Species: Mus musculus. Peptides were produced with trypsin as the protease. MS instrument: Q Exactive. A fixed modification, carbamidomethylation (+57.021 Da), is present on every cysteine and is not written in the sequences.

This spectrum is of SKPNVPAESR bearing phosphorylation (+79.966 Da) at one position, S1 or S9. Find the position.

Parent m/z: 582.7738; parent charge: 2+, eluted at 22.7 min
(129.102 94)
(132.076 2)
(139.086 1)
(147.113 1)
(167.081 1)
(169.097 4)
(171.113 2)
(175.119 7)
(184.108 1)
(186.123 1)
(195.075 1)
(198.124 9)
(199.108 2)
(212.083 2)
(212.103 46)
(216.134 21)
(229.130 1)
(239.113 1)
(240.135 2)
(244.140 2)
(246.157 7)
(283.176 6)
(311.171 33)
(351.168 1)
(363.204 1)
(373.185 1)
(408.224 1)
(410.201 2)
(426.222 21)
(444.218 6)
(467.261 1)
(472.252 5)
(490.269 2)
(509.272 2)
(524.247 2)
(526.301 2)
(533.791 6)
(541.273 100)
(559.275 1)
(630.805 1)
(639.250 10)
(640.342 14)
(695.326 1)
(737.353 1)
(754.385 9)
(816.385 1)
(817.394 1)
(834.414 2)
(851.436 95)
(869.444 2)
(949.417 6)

ion(s): b2 at 216.134, y5 at 639.250 and y8 at 949.417 | fits: S9 | does not fit: S1. The peptide is SKPNVPAES(ph)R; the site is S9.

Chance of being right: 99%
Fragment ions: {"541.273": "y5-H3PO4", "851.436": "y8-H3PO4", "212.103": "int PN", "311.171": "int PNV", "216.134": "b2", "426.222": "y8-H3PO4++", "640.342": "y6-H3PO4", "639.250": "y5", "198.124": "b2-H2O", "754.385": "y7-H3PO4", "175.119": "y1", "444.218": "y4-H3PO4", "533.791": "parent-H3PO4++", "949.417": "y8", "169.097": "int PA", "199.108": "b2-NH3", "244.140": "y2-H3PO4", "526.301": "b5", "410.201": "b4-NH3", "509.272": "b5-NH3", "490.269": "y9-H3PO4++", "408.224": "int PNVP", "184.108": "int PN-CO", "373.185": "y3-H3PO4"}